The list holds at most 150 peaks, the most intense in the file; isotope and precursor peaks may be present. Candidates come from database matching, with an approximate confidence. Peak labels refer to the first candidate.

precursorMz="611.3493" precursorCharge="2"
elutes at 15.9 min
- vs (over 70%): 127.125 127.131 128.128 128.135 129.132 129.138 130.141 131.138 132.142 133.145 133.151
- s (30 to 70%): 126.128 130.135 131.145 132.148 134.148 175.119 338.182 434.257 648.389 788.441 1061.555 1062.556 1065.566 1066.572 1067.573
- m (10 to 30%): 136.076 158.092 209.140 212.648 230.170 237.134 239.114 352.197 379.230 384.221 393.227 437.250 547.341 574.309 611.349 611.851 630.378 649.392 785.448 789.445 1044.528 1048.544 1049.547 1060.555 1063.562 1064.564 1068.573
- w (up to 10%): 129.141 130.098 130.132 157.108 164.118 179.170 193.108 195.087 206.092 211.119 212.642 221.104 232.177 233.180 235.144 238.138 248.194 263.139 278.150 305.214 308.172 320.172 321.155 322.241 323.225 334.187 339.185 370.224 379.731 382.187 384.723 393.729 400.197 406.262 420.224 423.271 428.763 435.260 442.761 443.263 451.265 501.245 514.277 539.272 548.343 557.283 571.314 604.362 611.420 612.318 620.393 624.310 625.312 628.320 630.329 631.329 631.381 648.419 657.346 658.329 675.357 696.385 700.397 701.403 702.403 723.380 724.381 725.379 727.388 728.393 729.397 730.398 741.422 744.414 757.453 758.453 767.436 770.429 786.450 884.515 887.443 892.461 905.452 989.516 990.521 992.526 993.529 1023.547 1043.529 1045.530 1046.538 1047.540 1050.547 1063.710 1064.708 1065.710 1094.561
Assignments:
y_1 +R	175.119
y_2 +Y	338.182
y_3 +V	437.250
y_4 +H	574.309
y_5 +T	675.357
y_6 +L	788.441
b_1 +(tmtpro)-E	434.257
b_2 +L	547.341
b_3 +T	648.389
b_4 +H	785.448
b_4 2+	393.227
b_5 +V	884.515
b_5 2+	442.761
y_1-H2O	157.108
y_1-NH3	158.092
y_2-H2O	320.172
y_2-NH3	321.155
y_3-NH3	420.224
y_4-NH3	557.283
y_5-H2O	657.346
y_5-NH3	658.329
y_6-H2O	770.429
b_3-H2O	630.378
b_4-H2O	767.436
b_4-H2O 2+	384.221
a_1	406.262
a_3	620.393
a_4	757.453
precursor 2+	611.349
int. LTH-H2O	334.187
int. LTH	352.197
int. HVY	400.197
int. LTHV	451.265
int. THVY	501.245
immonium Y	136.076
whole tag	305.214
reporter	126.128
reporter	127.125
reporter	127.131
reporter	128.128
reporter	128.135
reporter	129.132
reporter	129.138
reporter	129.141
reporter	130.132
reporter	130.135
reporter	130.141
reporter	131.138
reporter	131.145
reporter	132.142
reporter	132.148
reporter	133.145
reporter	133.151
reporter	134.148
y_2 isotope	339.185
b_4-H2O 2+ isotope	384.723
b_4 2+ isotope	393.729
b_1 isotope	435.260
b_5 2+ isotope	443.263
b_2 isotope	548.343
precursor 2+ isotope	611.851
b_3-H2O isotope	631.381
b_3 isotope	649.392
a_4 isotope	758.453
b_4 isotope	786.450
y_6 isotope	789.445
Best hit: (tmtpro)-ELTHVYR
Est. probability: 0.99
Competing matches: none found
Modified residues: a TMTpro tag on the N-terminus; Elemental formula: C49[13C]7H89N13[15N]2O15; Cleavages seen: 6 of 6; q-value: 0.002; Organism: Rattus norvegicus; Observed mass: 1220.684 Da; Residues the ladder does not order: none

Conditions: Biological source: Rattus norvegicus. Conditions of this sample: material: whole brain. The proteins were cleaved with trypsin. Mass spectrometer Orbitrap Fusion, fragmentation HCD.